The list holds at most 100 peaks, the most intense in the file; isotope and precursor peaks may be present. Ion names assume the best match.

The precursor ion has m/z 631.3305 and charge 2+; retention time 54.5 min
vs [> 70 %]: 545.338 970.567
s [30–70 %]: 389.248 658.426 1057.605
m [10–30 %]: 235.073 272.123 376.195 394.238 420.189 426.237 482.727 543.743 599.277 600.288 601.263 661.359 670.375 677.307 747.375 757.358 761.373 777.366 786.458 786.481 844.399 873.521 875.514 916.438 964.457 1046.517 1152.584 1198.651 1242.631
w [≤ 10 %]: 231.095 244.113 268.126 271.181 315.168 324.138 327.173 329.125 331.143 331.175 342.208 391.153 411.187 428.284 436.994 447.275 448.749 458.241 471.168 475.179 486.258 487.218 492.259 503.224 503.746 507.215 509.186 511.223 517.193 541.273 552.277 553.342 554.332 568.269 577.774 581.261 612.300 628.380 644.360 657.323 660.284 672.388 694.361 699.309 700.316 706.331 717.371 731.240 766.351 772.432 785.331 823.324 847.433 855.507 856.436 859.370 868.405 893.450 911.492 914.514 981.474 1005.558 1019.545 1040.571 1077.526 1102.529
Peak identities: 970.57 = y9; 545.34 = y5; 1057.61 = y10; 658.43 = y6; 389.25 = y3; 786.48 = y7; 873.52 = y8; 426.24 = int(PSQI); 272.12 = int(SPS); 699.31 = b7-H2O; 855.51 = y8-H2O; 271.18 = y2-NH3; 1040.57 = y10-NH3
Ranking:
1) GM(+15.99)SPSQIGVTLR 0.99
Matched intensity: 36%
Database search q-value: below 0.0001
Order taken from the database: G1-M2, G8-V9, T10-R12

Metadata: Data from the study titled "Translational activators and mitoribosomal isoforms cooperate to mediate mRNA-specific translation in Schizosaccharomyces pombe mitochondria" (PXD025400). The biological source of the sample is Schizosaccharomyces pombe 927. Experimental condition: material: mitochondria; extract: anti-cMyc immunoprecipitate. Proteins were subjected to digestion with trypsin. Measurements were performed with timsTOF Pro as the instrument.